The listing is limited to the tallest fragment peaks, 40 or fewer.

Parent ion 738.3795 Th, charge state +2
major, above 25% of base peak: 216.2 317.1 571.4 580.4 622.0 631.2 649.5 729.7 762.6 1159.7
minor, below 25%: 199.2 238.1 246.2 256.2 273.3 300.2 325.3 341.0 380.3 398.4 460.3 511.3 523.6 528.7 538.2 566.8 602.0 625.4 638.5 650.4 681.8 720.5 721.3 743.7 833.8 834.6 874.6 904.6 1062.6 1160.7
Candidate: SQTPGTAALPFTER
Assignment confidence: confident
Could also be: nothing close
Mods: none | Chemical formula: C64H102N18O22 | Error: +1.9 ppm | Matched intensity: 77% | Bond coverage: 7 of 13 | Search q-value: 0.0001 | Precursor neutral mass: 1474.744 Da | Stretches of unproven order: S1-Q2, G5-T6, P10-R14
Peak annotations:
* 199.2 = b2-NH3
* 216.2 = b2
* 300.2 = b3-NH3
* 317.1 = b3
* 571.4 = y11-H2O++
* 580.4 = y11++
* 622.0 = y12-H2O++
* 625.4 = b7-H2O
* 631.2 = y12++
* 649.5 = y5
* 650.4 = y5 isotope
* 729.7 = parent-H2O++
* 762.6 = y6
* 833.8 = y7
* 834.6 = y7 isotope
* 904.6 = y8
* 1062.6 = y10
* 1159.7 = y11
* 1160.7 = y11 isotope

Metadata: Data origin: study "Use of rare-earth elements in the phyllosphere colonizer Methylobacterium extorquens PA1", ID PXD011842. Sample organism: Methylorubrum extorquens PA1. The sample: strain: PA1; material: bacterial cells. Peptides were generated by digestion with trypsin. MS instrument: Orbitrap Fusion | fragmentation: HCD. The fragment scans are low resolution (about ±0.5 m/z).